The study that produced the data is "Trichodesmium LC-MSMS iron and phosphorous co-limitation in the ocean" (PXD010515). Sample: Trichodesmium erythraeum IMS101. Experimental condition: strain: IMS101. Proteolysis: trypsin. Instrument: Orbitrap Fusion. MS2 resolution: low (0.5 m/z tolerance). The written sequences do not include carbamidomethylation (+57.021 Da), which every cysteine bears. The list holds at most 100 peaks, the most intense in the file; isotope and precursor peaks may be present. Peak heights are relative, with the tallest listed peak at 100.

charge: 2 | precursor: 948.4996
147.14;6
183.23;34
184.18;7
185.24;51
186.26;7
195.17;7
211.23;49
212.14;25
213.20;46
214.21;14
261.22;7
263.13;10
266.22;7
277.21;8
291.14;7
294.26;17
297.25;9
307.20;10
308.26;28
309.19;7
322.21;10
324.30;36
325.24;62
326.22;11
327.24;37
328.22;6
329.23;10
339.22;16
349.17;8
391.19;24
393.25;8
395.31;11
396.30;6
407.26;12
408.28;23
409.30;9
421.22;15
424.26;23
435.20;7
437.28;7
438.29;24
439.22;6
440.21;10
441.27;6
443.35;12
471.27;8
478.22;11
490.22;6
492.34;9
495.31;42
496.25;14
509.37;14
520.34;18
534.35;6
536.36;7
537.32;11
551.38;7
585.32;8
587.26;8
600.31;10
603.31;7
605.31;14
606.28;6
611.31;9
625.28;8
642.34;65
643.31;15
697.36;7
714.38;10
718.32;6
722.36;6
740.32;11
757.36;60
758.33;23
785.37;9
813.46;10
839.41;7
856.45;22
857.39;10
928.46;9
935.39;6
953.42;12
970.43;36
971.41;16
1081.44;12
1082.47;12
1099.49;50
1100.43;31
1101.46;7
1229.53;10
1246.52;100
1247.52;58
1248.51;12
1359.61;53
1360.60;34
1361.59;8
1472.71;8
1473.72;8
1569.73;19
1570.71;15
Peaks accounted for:
y1: 147.14
y2: 294.26
y3: 408.28
y4: 495.31
y5: 642.34
y6: 757.36
y7: 856.45
y8: 970.43
y9: 1099.49
y10: 1246.52
y11: 1359.61
y12: 1472.71
y13: 1569.73
y13(2+): 785.37
b2: 213.20
b3: 327.24
b4: 424.26
b5: 537.32
y2-17: 277.21
y3-17: 391.19
y4-17: 478.22
y5-17: 625.28
y6-17: 740.32
y7-17: 839.41
y8-17: 953.42
y9-17: 1082.47
y10-17: 1229.53
b2-18: 195.17
b4-17: 407.26
b5-17: 520.34
a2: 185.24
a5: 509.37
y3 M+1: 409.30
y4 M+1: 496.25
y5 M+1: 643.31
y6 M+1: 758.33
y7 M+1: 857.39
y8 M+1: 971.41
y9 M+1: 1100.43
y10 M+1: 1247.52
y11 M+1: 1360.60
y12 M+1: 1473.72
y13 M+1: 1570.71
Candidates, best first:
#1 LVNPLLFENVDFSNFK (99%)
PTMs: none | Calculated monoisotopic mass: 1894.9829 Da | Mass error: +0.9 ppm | Intensity explained: 61% | Bond coverage: 14 of 15 | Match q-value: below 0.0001 | Observed mass: 1894.985 Da | Stretches of unproven order: L1-V2